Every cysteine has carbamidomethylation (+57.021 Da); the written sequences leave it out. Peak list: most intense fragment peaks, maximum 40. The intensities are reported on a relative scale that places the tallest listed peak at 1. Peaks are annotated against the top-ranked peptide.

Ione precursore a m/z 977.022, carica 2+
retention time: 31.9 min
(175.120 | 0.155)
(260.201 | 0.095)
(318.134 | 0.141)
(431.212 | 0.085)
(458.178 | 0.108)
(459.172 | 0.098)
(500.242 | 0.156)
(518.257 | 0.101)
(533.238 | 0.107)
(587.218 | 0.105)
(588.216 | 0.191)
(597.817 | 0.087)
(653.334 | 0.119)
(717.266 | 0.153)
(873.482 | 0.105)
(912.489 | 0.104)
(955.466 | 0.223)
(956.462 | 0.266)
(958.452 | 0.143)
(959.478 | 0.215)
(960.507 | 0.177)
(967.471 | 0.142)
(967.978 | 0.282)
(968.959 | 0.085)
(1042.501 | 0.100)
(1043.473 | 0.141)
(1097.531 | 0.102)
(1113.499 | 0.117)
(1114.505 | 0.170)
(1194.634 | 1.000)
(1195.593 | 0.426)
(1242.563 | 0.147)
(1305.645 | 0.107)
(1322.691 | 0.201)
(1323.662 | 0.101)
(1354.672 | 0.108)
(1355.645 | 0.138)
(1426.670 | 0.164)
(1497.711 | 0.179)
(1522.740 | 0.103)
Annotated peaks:
| m/z | ion |
|---|---|
| 175.120 | y1 |
| 873.482 | y8 |
| 960.507 | y9 |
| 1194.634 | y11 |
| 597.817 | y11 2+ |
| 1322.691 | y12 |
| 318.134 | b3 |
| 431.212 | b4 |
| 518.257 | b5 |
| 1305.645 | y12-NH3 |
| 653.334 | y12-NH3 2+ |
| 500.242 | b5-H2O |
ID: TTDLSIQPHSADLTVQAR
Certainty: 0.90
Alternatives: none close
Modifications: none
Theoretical neutral mass: 1951.9963 Da
Matched intensity: 36%
Bonds covered: 8 of 17
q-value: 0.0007
Species: Homo sapiens
Stretches of unproven order: T1-D3, P8-H9, A11-A17

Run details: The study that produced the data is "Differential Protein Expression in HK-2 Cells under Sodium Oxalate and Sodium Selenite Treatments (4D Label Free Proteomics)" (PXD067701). Species: Homo sapiens. Proteins were cut into peptides with trypsin. The spectra come from Q Exactive, and fragmentation was by HCD.